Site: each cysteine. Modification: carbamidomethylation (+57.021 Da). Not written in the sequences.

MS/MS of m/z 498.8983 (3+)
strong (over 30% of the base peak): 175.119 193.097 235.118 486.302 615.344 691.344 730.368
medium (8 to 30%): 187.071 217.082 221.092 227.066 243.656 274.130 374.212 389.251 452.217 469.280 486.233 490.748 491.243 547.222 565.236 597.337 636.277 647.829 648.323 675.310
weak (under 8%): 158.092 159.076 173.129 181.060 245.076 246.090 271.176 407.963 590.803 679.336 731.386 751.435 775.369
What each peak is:
m/z 175.119: y1+ +R
m/z 389.251: y3+ +TL
m/z 486.302: y4+ +P
m/z 243.656: y4++
m/z 615.344: y5+ +E
m/z 730.368: y6+ +D
m/z 235.118: b2+ +HP
m/z 565.236: b5+ +SQD
m/z 636.277: b6+ +A
m/z 158.092: y1-NH3+
m/z 271.176: y2-NH3+
m/z 469.280: y4-NH3+
m/z 597.337: y5-H2O+
m/z 547.222: b5-H2O+
m/z 159.076: DA-CO internal
m/z 187.071: DA internal
m/z 217.082: ED-CO internal
m/z 227.066: ED-H2O internal
m/z 245.076: ED internal
Shortlist:
1) HPSQDAEDEPTLR - 99%
PTMs: none
Chemical formula: C61H95N19O25
Explained intensity: 60%

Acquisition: The material is from Pseudomonas aeruginosa PAO1. Sample details: material: cells; medium: M9 minimal medium; time: 16 h (mid-log phase). Proteolysis was carried out with trypsin. Run on Q Exactive.